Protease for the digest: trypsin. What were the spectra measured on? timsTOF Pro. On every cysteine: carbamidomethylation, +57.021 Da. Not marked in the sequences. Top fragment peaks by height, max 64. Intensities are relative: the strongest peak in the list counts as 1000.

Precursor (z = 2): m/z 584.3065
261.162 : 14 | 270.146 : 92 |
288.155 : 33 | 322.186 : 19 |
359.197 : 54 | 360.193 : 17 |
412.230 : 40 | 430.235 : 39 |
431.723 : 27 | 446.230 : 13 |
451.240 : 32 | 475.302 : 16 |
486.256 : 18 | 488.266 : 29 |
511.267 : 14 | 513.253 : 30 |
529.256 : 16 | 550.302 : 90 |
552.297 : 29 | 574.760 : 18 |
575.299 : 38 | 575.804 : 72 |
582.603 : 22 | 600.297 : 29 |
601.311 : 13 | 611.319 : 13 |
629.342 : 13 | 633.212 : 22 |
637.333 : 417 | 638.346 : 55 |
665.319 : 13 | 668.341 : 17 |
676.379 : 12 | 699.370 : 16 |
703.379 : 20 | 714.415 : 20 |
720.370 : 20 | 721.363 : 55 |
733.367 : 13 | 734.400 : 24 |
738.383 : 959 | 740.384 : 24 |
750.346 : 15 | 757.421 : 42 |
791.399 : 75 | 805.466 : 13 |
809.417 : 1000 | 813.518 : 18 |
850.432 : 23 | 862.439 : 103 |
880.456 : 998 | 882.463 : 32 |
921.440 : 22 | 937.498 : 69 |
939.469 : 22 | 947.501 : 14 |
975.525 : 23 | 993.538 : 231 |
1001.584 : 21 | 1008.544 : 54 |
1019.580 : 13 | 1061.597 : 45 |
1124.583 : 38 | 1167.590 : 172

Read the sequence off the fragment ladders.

The precursor m/z of 584.3065 at charge 2+ translates to a neutral mass of 1166.598 Da.

Beginning at water plus a proton (19.018), read the y ions from the C-terminus:
y2 322.186: +303.168 = tentatively F + R, order unknown
y4 550.302: +228.116 = tentatively D + L/I, or E + V, order unknown
y5 637.333: +87.031 = S
y6 738.383: +101.050 = T
y7 809.417: +71.034 = A
y8 880.456: +71.039 = A
y9 993.538: +113.082 = L/I
Spacing between the final y ion and MH+: 174.07 = a gap consistent with S + S

We read the b series from the N-terminus, starting from a proton (1.007):
b 288.155: +287.148 = tentatively M + R, order unknown
b 359.197: +71.042 = A
b 430.235: +71.038 = A

These singly charged ions give only part of the sequence: [174.07 Da]LAATS[228.116 Da][303.168 Da]. Each L may be isoleucine.

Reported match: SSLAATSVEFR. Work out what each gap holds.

174.07 Da is SS, whose residues add up to 174.064.
228.116 Da is VE, whose residues add up to 228.111.
303.168 Da is FR, whose residues add up to 303.170.
The peptide's calculated mass is 1166.593 Da.

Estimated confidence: secure, 99%
Peak assignments:
y2 322.19
y4 550.30
y5 637.33
y6 738.38
y7 809.42
y8 880.46
y9 993.54
b3 288.16
b4 359.20
b5 430.24
y6-H2O 720.37
y6-NH3 721.36
y7-H2O 791.40
y8-H2O 862.44
y8-H2O++ 431.72
y9-H2O 975.53
y9-H2O++ 488.27
b3-H2O 270.15
b7-H2O 600.30
b8-H2O 699.37
parent-H2O++ 575.30